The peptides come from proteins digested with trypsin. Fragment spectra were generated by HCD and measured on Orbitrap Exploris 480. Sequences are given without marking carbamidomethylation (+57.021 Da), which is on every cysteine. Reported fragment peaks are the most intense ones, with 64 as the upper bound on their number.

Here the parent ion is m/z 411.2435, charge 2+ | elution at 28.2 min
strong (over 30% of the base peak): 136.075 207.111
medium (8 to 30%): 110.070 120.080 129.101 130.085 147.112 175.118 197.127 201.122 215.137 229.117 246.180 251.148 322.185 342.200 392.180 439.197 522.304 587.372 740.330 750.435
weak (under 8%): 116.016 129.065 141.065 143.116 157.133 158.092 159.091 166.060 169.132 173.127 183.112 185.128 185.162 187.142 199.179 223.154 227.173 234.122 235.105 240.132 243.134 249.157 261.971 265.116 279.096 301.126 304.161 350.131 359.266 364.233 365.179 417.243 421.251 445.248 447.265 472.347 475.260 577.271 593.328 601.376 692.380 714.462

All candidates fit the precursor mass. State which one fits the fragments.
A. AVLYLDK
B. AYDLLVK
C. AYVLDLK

B: AYDLLVK.

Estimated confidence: 0.95
Matched peaks: 129.10 = y1-H2O, 130.09 = y1-NH3, 136.08 = Imm-Y, 147.11 = y1, 207.11 = a2, 235.11 = b2, 246.18 = y2, 342.20 = DLL internal, 350.13 = b3, 359.27 = y3, 392.18 = YDL internal, 472.35 = y4, 587.37 = y5, 750.44 = y6